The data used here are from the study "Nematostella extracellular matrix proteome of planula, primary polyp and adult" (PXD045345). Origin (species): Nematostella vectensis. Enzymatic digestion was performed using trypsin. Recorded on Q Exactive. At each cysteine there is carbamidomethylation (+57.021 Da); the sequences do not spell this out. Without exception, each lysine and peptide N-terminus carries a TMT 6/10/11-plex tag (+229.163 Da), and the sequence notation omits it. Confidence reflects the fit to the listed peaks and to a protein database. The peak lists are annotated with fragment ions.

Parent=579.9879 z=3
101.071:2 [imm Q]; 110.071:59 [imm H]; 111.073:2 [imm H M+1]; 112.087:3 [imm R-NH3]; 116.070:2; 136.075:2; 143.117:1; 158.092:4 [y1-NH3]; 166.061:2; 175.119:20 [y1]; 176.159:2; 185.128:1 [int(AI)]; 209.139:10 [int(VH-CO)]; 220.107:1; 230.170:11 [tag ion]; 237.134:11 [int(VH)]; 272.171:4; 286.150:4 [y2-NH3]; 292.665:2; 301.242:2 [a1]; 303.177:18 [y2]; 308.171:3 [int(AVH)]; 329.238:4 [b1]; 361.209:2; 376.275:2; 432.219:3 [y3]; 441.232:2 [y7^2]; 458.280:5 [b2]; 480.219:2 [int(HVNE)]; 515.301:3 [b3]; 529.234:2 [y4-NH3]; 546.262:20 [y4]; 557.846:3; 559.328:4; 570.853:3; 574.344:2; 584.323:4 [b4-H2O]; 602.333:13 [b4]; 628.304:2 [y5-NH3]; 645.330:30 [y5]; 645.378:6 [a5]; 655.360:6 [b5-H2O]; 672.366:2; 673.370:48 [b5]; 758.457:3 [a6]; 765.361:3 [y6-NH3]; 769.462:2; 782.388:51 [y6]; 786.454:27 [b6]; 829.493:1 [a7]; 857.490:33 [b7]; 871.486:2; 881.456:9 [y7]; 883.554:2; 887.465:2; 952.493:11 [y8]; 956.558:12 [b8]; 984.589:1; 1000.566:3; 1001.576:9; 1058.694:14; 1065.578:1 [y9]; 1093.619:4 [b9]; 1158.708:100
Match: VEGSAIAVHVNEQR - 0.99
PTMs: only the fixed ones
Molecular formula: C71[13C]4H125N22[15N]O24
Calculated mass: 1736.9372 Da
Bond coverage: 13 of 13
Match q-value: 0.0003
Organism: Nematostella vectensis
Observed mass: 1736.942 Da